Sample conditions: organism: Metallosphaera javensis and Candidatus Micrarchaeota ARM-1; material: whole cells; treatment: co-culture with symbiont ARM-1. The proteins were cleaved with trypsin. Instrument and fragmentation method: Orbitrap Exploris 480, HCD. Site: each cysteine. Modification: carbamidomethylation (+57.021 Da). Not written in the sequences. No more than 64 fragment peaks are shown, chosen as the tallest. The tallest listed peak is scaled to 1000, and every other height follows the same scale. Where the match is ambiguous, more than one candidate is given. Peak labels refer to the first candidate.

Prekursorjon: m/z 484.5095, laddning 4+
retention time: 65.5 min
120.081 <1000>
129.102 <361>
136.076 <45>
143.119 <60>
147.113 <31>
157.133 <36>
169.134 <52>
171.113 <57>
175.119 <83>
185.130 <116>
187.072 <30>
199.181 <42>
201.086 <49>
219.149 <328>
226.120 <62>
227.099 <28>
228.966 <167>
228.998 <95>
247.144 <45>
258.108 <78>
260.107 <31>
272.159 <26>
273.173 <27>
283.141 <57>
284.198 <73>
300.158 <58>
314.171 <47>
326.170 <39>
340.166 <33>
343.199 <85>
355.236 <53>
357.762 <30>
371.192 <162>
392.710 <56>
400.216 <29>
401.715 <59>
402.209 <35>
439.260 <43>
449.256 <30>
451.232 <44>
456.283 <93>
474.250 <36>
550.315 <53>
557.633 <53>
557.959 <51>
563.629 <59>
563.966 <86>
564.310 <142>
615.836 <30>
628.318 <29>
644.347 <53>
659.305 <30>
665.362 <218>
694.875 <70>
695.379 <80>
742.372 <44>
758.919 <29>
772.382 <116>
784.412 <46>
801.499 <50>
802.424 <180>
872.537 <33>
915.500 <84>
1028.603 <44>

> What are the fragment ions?
* 175.119 = y1 +R
* 451.232 = y3 +FE
* 226.120 = y3++
* 564.310 = y4 +L
* 665.362 = y5 +T
* 802.424 = y6 +H
* 401.715 = y6++
* 915.500 = y7 +L
* 1028.603 = y8 +L
* 550.315 = y9++ +A
* 615.836 = y10++ +M
* 644.347 = y11++ +G
* 694.875 = y12++ +T
* 758.919 = y13++ +K
* 563.629 = y15+++ +GD
* 247.144 = b2 +FV
* 784.412 = y6-H2O
* 392.710 = y6-H2O++
* 449.256 = y7-H2O++
* 219.149 = a2
* 157.133 = int AL-CO
* 185.130 = int AL
* 260.107 = int GMA
* 120.081 = Imm-F
* 563.966 = y15+++ iso1
* 695.379 = y12++ iso1

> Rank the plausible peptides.
FVGDKTGMALLHTLFER
Reliability: 99%

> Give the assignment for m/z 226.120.
m/z 226.120 is due to y3++, that is, the last 3 residues (FER), charge 2+.

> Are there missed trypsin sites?
After K5; 1 in total.